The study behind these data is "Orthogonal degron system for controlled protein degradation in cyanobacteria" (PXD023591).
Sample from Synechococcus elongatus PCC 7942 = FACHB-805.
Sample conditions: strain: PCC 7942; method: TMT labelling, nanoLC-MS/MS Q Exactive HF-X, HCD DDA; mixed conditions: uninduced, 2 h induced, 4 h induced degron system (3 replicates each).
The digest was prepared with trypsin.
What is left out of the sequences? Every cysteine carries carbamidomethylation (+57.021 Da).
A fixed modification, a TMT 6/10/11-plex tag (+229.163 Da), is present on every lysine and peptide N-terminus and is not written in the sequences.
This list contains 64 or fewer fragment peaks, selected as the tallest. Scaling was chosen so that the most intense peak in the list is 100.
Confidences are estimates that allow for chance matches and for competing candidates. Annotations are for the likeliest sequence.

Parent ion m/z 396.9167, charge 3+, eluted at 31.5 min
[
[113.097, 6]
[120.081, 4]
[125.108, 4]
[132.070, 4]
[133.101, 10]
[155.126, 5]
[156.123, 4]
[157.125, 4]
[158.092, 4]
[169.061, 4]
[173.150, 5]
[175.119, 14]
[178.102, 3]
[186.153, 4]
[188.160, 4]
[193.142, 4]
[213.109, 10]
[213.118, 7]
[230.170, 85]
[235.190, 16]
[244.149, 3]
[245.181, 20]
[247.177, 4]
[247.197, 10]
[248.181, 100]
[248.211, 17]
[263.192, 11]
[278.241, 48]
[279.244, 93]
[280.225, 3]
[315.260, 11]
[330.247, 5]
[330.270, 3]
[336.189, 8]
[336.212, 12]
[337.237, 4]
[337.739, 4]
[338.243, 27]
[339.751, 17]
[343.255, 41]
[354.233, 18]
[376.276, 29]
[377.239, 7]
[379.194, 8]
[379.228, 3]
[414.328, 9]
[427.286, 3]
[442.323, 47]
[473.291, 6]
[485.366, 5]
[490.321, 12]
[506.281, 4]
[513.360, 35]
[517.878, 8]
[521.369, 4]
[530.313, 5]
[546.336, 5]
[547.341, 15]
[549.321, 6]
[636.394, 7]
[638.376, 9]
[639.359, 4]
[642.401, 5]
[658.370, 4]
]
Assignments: {"y1": 376.276, "y2": 490.321, "y3": 547.341, "b1": 343.255, "b2": 442.323, "b3": 513.360, "b4": 642.401, "y2-NH3": 473.291, "y3-NH3": 530.313, "y4-H2O": 658.370, "a1": 315.260, "a2": 414.328, "a3": 485.366, "intact tag": 230.170}
Candidates, best first:
1. LVAEGNK: high
Error: +0.3 ppm
Intensity explained: 34%
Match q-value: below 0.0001